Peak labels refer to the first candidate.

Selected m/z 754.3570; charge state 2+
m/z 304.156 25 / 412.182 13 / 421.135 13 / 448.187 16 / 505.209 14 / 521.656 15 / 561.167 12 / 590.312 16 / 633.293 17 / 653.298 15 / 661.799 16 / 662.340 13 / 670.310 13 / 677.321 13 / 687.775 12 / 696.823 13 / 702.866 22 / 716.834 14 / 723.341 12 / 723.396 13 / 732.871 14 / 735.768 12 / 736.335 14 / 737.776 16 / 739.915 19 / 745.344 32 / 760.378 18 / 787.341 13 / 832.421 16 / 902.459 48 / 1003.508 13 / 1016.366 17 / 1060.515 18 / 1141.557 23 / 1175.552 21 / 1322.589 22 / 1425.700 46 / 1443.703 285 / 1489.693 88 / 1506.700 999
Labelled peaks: y2 304.16; y6 760.38; y8 902.46; y9 1003.51; y10 1060.52; y11 1175.55; y12 1322.59; y12++ 661.80; b4 448.19; b5 505.21; y13-H2O++ 716.83; prec-H2O++ 745.34
Candidates: {"GKM[+15.9949]DGTAAELVDER": "good, 90%"}
Modified residues: oxidation on M3
Elemental formula: C60H102N18O25S
Monoisotopic mass: 1506.6984 Da
Residues whose order the peaks leave open: G1-K2, E9-D12, E13-R14

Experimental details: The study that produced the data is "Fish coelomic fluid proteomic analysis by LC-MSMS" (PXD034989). enzyme=trypsin. The spectra were recorded on timsTOF Pro.